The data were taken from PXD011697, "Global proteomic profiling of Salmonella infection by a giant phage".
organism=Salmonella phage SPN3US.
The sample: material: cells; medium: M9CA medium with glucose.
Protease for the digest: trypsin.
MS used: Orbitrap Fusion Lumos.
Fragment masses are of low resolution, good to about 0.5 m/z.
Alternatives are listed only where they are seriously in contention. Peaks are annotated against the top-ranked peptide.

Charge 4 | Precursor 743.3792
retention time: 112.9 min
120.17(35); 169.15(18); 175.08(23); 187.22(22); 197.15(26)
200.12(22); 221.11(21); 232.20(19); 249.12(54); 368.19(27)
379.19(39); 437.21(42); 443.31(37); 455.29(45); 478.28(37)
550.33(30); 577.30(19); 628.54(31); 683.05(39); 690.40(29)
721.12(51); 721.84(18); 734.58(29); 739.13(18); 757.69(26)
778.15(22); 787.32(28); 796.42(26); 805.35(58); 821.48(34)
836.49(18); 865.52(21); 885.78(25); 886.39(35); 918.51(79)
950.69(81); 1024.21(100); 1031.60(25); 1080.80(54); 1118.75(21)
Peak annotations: 175.08: y1 +R; 628.54: y6; 443.31: y8^2+ +TR; 721.84: y12^2+; 778.15: y13^2+ +L; 821.48: y14^2+ +S; 886.39: y15^2+ +E; 950.69: y16^2+ +E; 1024.21: y17^2+ +F; 1080.80: y18^2+ +L; 787.32: y20^3+ +AQ; 836.49: y21^3+ +F; 865.52: y22^3+ +S; 249.12: b2 +M(ox)T; 221.11: a2; 683.05: b6 or y17^3+; 739.13: precursor-H2O^4+; 120.17: immonium F
Possible peptides: {"M(ox)TESFAQLFEESLK(cam)EIETRPGSIVR": 0.65, "something unlisted": 0.35}
Observed mass: 2969.488 Da